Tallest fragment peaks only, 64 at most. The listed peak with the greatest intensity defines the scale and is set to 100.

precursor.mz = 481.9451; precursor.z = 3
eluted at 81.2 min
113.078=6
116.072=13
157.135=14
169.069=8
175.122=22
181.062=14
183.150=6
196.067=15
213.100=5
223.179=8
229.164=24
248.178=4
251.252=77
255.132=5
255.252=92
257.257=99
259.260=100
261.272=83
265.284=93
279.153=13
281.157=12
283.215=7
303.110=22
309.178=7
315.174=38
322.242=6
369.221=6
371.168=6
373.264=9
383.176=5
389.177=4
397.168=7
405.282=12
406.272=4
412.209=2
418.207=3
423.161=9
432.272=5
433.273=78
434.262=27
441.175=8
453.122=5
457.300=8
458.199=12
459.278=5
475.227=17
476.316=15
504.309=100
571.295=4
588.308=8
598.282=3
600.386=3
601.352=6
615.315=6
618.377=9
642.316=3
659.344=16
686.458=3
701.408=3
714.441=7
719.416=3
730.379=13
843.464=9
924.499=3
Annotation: 175.122: y1 +R | 418.207: y3 +QD | 475.227: y4 +G | 588.308: y5 +L | 659.344: y6 +A | 730.379: y7 +A | 843.464: y8 +I | 433.273: b1 +(tmtpro)-Q | 504.309: b2 +A | 601.352: b3 +P | 714.441: b4 +I | 458.199: y4-NH3 | 642.316: y6-NH3 | 405.282: a1 | 476.316: a2
Best hit: (tmtpro)-QAPIAALGQDR, probability 99%
Precursor mass error: -2.2 ppm | Bond coverage: 9 of 10 | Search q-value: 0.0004

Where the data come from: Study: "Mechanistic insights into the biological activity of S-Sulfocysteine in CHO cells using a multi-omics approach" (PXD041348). Material from Cricetulus griseus was analysed. Experimental condition: run type: fraction series; strain: CHO-K1 GS; material: cells; extract: tryptic peptides, high pH reversed-phase fraction; fraction: fraction 2. The proteins were cleaved with trypsin. Note that the instrument was timsTOF Pro.